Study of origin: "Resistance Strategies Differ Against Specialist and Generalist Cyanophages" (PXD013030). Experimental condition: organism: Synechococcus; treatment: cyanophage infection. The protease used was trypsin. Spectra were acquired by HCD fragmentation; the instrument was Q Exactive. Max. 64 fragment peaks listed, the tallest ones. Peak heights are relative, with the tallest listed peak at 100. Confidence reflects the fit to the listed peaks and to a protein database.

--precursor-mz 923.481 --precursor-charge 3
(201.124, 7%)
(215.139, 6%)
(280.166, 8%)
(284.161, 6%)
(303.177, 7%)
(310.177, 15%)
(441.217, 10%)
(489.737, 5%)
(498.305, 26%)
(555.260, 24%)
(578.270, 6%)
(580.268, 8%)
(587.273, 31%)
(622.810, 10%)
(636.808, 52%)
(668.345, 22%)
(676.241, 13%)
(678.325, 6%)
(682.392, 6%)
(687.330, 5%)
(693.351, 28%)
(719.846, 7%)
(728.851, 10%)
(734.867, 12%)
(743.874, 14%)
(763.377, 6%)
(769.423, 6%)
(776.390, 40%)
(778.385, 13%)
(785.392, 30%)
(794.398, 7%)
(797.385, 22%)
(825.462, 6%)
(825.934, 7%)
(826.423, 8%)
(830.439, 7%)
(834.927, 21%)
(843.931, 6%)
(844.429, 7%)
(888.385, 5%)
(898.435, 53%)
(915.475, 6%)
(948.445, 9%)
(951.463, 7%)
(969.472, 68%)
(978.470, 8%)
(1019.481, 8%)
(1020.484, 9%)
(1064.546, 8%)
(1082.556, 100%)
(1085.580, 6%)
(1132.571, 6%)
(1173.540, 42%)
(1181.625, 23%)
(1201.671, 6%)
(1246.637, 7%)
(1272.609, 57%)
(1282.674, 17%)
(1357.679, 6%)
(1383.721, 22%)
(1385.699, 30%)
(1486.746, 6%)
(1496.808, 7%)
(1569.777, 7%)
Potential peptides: {"IRDIPSSSDSDVITTVIATEINMYK": "90%"}
Formula: C119H198N30O43S
Share of listed intensity explained: 76%
Cleavages seen: 16 of 24
Precursor neutral mass: 2767.421 Da
Stretches of unproven order: I1-I4, P5-S6, S8-D11, Y24-K25
Assignments: [(310.177, "y(2)"), (441.217, "y(3)"), (555.260, "y(4)"), (668.345, "y(5)"), (797.385, "y(6)"), (898.435, "y(7)"), (969.472, "y(8)"), (1082.556, "y(9)"), (1181.625, "y(10)"), (1282.674, "y(11)"), (1383.721, "y(12)"), (1496.808, "y(13)"), (498.305, "b(4)"), (682.392, "b(6)"), (769.423, "b(7)"), (1173.540, "b(11)"), (587.273, "b(11)++"), (1272.609, "b(12)"), (636.808, "b(12)++"), (1385.699, "b(13)"), (693.351, "b(13)++"), (1486.746, "b(14)"), (743.874, "b(14)++"), (794.398, "b(15)++"), (843.931, "b(16)++"), (951.463, "y(8)-H2O"), (1064.546, "y(9)-H2O"), (578.270, "b(11)-H2O++"), (734.867, "b(14)-H2O++"), (1569.777, "b(15)-H2O"), (785.392, "b(15)-H2O++"), (834.927, "b(16)-H2O++"), (201.124, "int. TV"), (215.139, "int. IT"), (844.429, "b(16)++ isotope")]